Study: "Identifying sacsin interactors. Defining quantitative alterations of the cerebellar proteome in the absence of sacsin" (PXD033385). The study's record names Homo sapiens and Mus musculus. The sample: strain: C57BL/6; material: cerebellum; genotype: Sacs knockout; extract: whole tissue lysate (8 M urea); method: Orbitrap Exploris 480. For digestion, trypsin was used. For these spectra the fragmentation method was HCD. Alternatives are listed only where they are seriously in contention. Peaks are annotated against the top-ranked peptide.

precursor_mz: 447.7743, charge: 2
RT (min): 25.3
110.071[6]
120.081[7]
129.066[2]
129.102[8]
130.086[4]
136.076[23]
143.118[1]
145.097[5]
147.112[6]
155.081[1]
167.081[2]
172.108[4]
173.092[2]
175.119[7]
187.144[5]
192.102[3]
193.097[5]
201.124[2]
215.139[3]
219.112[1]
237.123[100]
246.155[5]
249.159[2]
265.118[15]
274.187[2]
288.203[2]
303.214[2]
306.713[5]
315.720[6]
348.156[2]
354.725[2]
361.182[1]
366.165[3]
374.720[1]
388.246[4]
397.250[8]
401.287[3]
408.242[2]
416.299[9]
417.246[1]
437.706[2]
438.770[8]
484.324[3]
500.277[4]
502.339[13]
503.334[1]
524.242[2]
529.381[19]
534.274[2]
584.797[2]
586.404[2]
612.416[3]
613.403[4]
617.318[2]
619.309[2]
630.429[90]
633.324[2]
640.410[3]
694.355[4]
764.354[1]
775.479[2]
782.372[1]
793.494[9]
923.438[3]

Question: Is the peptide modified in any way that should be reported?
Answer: Modifications to report: none.

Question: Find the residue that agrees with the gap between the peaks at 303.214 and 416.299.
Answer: A gap of 113.085 fits leucine or isoleucine (L/I), residue mass 113.084.

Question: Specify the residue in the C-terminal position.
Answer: Lysine, written K.

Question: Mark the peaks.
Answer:
129.10,y1-H2O
130.09,y1-NH3
136.08,imm Y
147.11,y1
187.14,internal-TL-CO
215.14,internal-TL
237.12,a2
265.12,b2
303.21,y2
306.71,y5-H2O^2
315.72,y5^2
348.16,b3-H2O
366.17,b3
374.72,b6^2
388.25,y6-H2O^2
397.25,y6^2
416.30,y3
438.77,prec-H2O^2
484.32,internal-TLLR
529.38,y4
612.42,y5-H2O
613.40,y5-NH3
630.43,y5
775.48,y6-H2O
793.49,y6

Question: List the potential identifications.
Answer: TYTLLRK (prob. 0.99)